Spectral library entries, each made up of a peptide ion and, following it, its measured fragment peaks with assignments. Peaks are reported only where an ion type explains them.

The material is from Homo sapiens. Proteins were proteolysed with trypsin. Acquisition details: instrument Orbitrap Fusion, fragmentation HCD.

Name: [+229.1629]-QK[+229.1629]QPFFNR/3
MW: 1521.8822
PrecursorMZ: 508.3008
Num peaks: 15
120.08 100 immonium F
158.09 18 y1-NH3
175.12 69 y1
230.17 85 cleaved tag
272.14 11 y2-NH3
330.23 9 a1
358.24 38 b2²⁺
422.28 49 b3²⁺
436.23 9 y3
502.63 13 p-NH3³⁺
544.33 34 b5²⁺
583.33 10 y7²⁺
617.87 8 b6²⁺
663.32 8 y5-NH3
680.35 37 y5
Confidence: 0.99

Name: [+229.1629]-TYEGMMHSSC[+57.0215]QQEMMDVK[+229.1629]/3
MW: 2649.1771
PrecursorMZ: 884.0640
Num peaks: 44
133.04 10 immonium C(cam)
207.09 4 int. HS-H2O
225.10 13 int. HS
230.17 52 cleaved tag
240.10 6 int. QE-H2O
241.11 5 int. MH-CO
258.11 5 int. QE
269.11 6 int. MH
289.10 8 int. C[+57.0215]Q
303.22 4 a1
331.22 13 b1
376.27 56 y1
417.16 4 int. C[+57.0215]QQ
475.34 81 y2
494.28 9 b2
540.24 26 b7²⁺
574.75 16 b8-H2O²⁺
583.76 22 b8²⁺
590.37 34 y3
618.27 19 b9-H2O²⁺
623.32 19 b3
627.28 8 b9²⁺
680.34 45 b4
698.28 9 b10-H2O²⁺
707.29 5 b10²⁺
721.41 32 y4
783.39 31 a5
811.38 100 b5
835.35 7 b12²⁺
852.45 35 y5
891.36 4 b13-NH3²⁺
899.87 8 b13²⁺
914.43 19 a6
942.42 99 b6
963.48 6 y6-H2O
981.49 25 y6
1051.48 9 a7
1079.48 18 b7
1092.52 9 y7-NH3
1109.55 12 y7
1166.52 6 b8
1237.60 4 y8
1397.64 5 y9
1571.71 6 y11
Confidence: 0.99

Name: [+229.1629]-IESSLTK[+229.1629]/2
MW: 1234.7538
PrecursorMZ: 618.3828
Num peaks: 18
230.17 100 cleaved tag
315.26 17 a1
343.25 21 b1
376.28 35 y1
444.30 6 a2
472.30 18 b2
477.32 17 y2
559.33 10 b3
590.40 7 y3
609.37 6 p-H2O²⁺
646.36 13 b4
677.44 5 y4
731.44 6 a5
759.44 13 b5
764.48 15 y5
860.48 5 b6
875.51 6 y6-H2O
893.51 24 y6
Confidence: 0.99